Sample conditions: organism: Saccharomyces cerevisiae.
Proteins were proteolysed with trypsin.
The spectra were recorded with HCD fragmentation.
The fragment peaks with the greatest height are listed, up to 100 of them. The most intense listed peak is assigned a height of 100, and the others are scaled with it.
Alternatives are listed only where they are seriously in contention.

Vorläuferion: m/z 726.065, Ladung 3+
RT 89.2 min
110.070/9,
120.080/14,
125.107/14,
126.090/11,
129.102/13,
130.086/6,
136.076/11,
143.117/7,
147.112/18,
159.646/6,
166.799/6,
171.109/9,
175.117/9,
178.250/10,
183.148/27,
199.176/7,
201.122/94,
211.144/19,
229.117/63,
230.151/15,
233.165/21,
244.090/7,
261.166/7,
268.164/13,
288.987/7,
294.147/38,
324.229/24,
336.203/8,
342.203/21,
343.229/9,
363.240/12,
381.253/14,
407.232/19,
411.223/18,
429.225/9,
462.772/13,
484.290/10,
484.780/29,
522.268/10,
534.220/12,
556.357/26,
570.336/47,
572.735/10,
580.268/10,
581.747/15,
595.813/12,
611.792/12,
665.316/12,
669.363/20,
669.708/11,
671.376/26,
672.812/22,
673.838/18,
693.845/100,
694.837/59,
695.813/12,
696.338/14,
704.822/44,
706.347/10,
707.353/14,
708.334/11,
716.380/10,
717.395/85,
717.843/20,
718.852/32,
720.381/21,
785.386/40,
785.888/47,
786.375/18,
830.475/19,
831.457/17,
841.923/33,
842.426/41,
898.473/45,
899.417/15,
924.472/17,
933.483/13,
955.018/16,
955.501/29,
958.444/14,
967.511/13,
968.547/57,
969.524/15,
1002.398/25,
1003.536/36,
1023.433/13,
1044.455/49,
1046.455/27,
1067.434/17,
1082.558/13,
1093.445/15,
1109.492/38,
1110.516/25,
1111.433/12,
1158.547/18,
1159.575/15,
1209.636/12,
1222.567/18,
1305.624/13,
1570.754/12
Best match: K(ac)PILISAAEEDHIFPANLR (fair); alternatively (ac)-KPILISAAEEDHIFPANLR (speculative)
Positional isomers that this scan does not fully resolve.
Measured neutral mass: 2175.173 Da
Marked peaks (first sequence):
ion	m/z
y6	717.395
y5	570.336
y14++ M+1	785.888
y16++	898.473
y15++ M+1	842.426
y14++	785.386
y18++	1003.536
y15++	841.923
int(PIL)	324.229
prec-NH3+++	720.381
y7-NH3++	407.232
y7	830.475
b12++	673.838
y17++	955.018
b3	381.253
imm. F	120.080
y9	1082.558
b2	268.164
b11	1209.636
b3-H2O	363.240
imm. K(ac)-NH3	126.090
y12++	706.347
imm. H	110.070
y1	175.117
a1	143.117